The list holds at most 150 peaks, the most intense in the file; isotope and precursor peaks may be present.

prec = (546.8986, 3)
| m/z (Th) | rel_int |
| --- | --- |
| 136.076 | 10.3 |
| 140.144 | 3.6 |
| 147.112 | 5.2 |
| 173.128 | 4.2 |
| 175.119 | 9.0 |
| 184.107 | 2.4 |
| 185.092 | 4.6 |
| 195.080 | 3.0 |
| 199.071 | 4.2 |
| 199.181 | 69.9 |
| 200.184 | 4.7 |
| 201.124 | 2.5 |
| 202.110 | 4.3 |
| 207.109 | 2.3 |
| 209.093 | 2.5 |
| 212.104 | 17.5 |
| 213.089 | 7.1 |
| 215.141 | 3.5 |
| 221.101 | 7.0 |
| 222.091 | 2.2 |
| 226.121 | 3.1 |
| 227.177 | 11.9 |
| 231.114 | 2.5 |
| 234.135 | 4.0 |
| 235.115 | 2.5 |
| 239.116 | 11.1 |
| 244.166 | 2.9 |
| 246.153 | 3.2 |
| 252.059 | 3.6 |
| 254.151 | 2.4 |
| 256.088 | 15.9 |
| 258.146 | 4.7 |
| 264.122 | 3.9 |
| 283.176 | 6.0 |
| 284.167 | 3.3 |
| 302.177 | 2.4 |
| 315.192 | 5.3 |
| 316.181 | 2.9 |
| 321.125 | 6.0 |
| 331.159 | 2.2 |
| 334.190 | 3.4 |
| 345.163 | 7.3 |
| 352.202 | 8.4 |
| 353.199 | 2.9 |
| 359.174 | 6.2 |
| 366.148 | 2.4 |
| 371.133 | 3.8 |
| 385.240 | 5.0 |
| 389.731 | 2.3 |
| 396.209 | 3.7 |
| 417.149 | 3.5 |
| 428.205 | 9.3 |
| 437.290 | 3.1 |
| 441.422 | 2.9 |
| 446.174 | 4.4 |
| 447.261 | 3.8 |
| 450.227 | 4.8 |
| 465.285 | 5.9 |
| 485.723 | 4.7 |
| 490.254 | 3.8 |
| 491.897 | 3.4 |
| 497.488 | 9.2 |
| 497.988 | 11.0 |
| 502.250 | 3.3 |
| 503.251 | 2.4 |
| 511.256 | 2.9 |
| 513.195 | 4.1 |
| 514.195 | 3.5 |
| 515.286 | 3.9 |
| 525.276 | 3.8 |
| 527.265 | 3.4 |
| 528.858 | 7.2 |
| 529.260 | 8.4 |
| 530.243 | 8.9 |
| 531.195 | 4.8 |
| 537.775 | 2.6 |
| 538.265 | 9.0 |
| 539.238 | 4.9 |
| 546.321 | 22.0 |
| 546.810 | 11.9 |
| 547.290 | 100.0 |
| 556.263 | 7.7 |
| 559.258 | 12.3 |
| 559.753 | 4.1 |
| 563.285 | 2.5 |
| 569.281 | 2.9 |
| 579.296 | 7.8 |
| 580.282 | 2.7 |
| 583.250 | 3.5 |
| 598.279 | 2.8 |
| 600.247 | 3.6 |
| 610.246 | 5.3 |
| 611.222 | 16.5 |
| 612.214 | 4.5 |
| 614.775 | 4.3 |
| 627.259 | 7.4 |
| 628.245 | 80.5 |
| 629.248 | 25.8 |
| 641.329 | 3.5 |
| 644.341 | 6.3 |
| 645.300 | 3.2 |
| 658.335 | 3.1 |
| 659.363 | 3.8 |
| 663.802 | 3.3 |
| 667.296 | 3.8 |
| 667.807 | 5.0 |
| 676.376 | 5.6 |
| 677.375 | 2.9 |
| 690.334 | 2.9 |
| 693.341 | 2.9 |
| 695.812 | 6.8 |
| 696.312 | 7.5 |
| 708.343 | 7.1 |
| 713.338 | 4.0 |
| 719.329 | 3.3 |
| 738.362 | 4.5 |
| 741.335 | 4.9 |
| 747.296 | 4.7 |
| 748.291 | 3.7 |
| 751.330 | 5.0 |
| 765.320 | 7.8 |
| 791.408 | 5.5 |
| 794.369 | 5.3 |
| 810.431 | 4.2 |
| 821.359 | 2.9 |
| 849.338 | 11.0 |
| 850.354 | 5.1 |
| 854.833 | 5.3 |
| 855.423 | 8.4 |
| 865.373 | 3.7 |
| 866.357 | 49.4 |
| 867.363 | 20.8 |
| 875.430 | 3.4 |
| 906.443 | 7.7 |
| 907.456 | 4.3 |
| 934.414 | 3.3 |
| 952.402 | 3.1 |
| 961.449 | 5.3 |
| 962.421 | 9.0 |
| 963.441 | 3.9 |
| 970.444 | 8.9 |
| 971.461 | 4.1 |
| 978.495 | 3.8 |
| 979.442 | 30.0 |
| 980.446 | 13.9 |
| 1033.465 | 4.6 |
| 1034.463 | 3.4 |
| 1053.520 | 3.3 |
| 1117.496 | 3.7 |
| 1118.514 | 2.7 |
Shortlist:
- M[Oxidation]TGSEFDFEEM[Oxidation]KR | good, 90%
Modified residues: oxidation on M1 and oxidation on M11
Formula: C68H103N17O26S2
Bond coverage: 8 of 12
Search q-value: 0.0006
Measured neutral mass: 1637.674 Da
Peaks accounted for: 175.12 -> y1 | 185.09 -> b2-CH4SO | 221.10 -> a2 | 396.21 -> y6-CH4SO++ | 428.21 -> y6++ | 485.72 -> y7++ | 559.26 -> y8++ | 579.30 -> y4 | 614.78 -> y9-H2O++ | 644.34 -> y5-CH4SO | 663.80 -> y11-CH4SO++ | 667.30 -> y10++ | 690.33 -> y5-H2O | 695.81 -> y11++ | 696.31 -> y11++ iso1 | 708.34 -> y5 | 791.41 -> y6-CH4SO | 855.42 -> y6 | 867.36 -> b8-CH4SO | 906.44 -> y7-CH4SO | 970.44 -> y7 | 1117.50 -> y8

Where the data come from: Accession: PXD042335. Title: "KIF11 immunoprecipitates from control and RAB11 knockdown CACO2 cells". Material from Homo sapiens was analysed. Conditions of this sample: strain: Caco2; material: cell lysate immunoprecipitate. The digestion used trypsin. Spectra were recorded on Q Exactive HF using HCD fragmentation.